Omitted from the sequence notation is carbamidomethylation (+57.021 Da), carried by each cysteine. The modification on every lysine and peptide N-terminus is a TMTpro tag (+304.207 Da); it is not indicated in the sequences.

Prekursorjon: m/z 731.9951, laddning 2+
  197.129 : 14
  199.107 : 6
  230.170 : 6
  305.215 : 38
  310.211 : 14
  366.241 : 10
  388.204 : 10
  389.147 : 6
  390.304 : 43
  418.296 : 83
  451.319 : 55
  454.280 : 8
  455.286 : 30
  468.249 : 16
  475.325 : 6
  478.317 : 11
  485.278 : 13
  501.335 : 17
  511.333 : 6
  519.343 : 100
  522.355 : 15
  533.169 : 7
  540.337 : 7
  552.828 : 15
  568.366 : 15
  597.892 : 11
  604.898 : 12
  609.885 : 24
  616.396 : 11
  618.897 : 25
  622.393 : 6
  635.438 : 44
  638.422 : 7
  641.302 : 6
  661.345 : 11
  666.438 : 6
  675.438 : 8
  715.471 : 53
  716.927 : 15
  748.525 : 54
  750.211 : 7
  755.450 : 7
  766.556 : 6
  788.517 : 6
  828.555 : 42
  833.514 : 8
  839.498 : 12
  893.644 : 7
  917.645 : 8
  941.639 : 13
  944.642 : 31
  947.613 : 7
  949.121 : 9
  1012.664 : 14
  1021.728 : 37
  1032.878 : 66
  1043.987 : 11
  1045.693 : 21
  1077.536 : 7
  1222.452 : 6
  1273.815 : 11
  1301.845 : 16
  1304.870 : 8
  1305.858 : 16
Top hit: LTPVLLAK
Certainty: confident
Modified residues: only the fixed ones | Chemical formula: C57[13C]14H125N11[15N]4O16 | Calculated mass: 1461.9780 Da | Explained intensity: 55% | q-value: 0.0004 | Source protein: Dynactin subunit 2 (DCTN2, Q13561) | Residues: 133-140 | Taxon: Homo sapiens
Fragment ions: 451.319 y1; 522.355 y2; 635.438 y3; 748.525 y4; 944.642 y6; 1045.693 y7; 418.296 b1; 519.343 b2; 616.396 b3; 715.471 b4; 828.555 b5; 941.639 b6; 1012.664 b7; 501.335 b2-18; 390.304 a1; 197.129 int. PV; 199.107 int. TP; 310.211 int. PVL; 305.215 whole tag

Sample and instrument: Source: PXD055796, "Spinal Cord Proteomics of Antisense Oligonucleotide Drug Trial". The sample material stems from Homo sapiens. Conditions of this sample: run type: fraction series; material: spinal cord tissue; extract: high-pH reversed-phase peptide fraction; fraction: 49. Protease used: trypsin. The instrument was Orbitrap Astral, and the fragmentation method was HCD.